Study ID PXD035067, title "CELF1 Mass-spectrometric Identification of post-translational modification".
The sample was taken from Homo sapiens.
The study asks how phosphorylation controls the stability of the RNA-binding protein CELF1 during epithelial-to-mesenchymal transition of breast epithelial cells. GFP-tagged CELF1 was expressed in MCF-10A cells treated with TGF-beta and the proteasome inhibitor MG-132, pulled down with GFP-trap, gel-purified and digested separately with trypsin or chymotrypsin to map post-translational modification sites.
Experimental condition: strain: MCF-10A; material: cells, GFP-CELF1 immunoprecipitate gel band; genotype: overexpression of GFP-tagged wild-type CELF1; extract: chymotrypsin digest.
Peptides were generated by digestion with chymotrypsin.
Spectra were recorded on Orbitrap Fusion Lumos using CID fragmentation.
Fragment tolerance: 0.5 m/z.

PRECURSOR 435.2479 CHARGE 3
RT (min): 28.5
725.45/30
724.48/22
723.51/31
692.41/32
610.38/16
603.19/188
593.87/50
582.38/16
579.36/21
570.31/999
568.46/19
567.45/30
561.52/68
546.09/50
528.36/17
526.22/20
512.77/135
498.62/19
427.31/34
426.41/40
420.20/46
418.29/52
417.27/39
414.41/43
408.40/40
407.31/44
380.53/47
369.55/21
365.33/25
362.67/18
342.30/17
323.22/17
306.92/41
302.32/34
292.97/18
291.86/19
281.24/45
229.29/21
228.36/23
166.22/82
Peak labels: y1 = 166.22, b5^2 = 306.92, b9^2 = 512.77, y9^2 = 546.09, b10^2 = 570.31, y5 = 579.36, y10^2 = 603.19, y6 = 692.41, b6 = 725.45
Assignment: VNRIELKGIDF (prob. 0.99)
PTMs: none | Elemental formula: C59H98N16O17 | Error: -5.9 ppm | Explained intensity: 62% | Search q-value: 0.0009 | Protein: Green fluorescent protein (GFP, P42212) | Protein's organism: Aequorea victoria | Precursor neutral mass: 1302.722 Da | Residues the ladder does not order: R3-E5, K7-I9